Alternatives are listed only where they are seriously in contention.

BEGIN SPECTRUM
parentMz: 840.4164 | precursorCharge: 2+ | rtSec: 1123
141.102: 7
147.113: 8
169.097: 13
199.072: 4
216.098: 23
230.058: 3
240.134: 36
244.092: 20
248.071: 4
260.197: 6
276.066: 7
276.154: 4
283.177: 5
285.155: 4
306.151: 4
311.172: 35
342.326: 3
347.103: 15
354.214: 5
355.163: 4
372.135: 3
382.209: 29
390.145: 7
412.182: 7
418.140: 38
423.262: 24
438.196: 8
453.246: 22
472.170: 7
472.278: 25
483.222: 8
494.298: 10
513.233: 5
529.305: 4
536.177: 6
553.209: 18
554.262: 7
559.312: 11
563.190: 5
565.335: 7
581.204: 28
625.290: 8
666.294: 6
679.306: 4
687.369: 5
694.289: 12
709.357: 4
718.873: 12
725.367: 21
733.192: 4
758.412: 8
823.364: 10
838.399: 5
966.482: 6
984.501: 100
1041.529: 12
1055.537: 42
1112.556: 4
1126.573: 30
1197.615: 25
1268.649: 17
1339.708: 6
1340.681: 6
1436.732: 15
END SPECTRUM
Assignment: [Carbamidomethyl]-GEPAAAAAPEAGASPVEK
P(correct): 40%
Not ruled out: GE[Carbamidomethyl]PAAAAAPEAGASPVEK, 35%
What each peak is (best match): 141.102 (PA-CO internal), 147.113 (y1), 169.097 (PA internal), 216.098 (a2), 240.134 (PAA internal), 244.092 (b2), 276.154 (y2), 285.155 (AAAA internal), 311.172 (PAAA internal), 355.163 (PEAG internal), 382.209 (PAAAA internal), 412.182 (b4), 453.246 (PAAAAA internal), 472.278 (y4), 483.222 (b5), 513.233 (PEAGAS internal), 554.262 (b6), 559.312 (y5), 625.290 (b7), 687.369 (y7), 718.873 (y16 2+), 758.412 (y8), 966.482 (y10-H2O), 984.501 (y10), 1055.537 (y11), 1126.573 (y12), 1197.615 (y13), 1268.649 (y14), 1339.708 (y15), 1436.732 (y16)

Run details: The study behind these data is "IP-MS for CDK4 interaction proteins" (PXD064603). Derived from Homo sapiens. Sample conditions: strain: HEK-293T; material: cells; genotype: Flag-CDK4 overexpression; treatment: anti-Flag immunoprecipitation; time: 48 h after transfection; extract: Flag M2-agarose pull-down, SDS-PAGE. Protease used: trypsin. Precursors were fragmented using HCD; instrument: Orbitrap Fusion Lumos.